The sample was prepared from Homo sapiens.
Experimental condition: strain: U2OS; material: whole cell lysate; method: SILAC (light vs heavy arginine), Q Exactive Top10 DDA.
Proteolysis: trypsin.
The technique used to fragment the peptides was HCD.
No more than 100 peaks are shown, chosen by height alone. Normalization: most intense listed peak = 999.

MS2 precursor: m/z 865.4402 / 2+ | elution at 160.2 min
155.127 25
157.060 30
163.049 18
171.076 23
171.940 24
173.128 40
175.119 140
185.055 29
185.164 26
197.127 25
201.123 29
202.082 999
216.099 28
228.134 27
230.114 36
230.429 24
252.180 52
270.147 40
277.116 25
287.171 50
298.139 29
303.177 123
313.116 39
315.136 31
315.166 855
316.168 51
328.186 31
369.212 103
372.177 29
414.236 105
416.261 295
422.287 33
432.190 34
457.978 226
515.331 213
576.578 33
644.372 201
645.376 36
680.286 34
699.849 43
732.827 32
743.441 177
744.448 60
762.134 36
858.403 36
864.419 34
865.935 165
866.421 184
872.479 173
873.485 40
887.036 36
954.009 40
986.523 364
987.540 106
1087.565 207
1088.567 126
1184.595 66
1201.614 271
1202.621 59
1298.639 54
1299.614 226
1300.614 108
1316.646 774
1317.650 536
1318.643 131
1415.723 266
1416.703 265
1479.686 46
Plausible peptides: {"SNLVDNTNQ[Deamidated]VEVLQR": "98%"}
Modified residues: deamidation on Q9
Molecular formula: C71H120N22O28
Cleavages seen: 13 of 14
Neutral mass: 1728.866 Da
Annotation: 202.082: b2 | 315.166: b3 | 1316.646: y11 | 1317.650: y11 isotope | 986.523: y8 | 416.261: y3 | 1201.614: y10 | 1415.723: y12 | 1299.614: y11-17 | 515.331: y4 | 1087.565: y9 | 644.372: y5 | 743.441: y6 | 872.479: y7 | 175.119: y1 | 1318.643: y11 2nd isotope | 1088.567: y9 isotope | 303.177: y2 | 1300.614: y11-17 isotope | 414.236: b4 | 1184.595: y10-17 | 744.448: y6 isotope | 1202.621: y10 isotope | 1298.639: y11-18 | 316.168: b3 isotope | 287.171: a3 | 699.849: y12-17^2 | 873.485: y7 isotope | 645.376: y5 isotope | 858.403: b8 | 328.186: LVD internal | 298.139: b3-17 | 185.055: b2-17 | 216.099: NT internal | 228.134: NL internal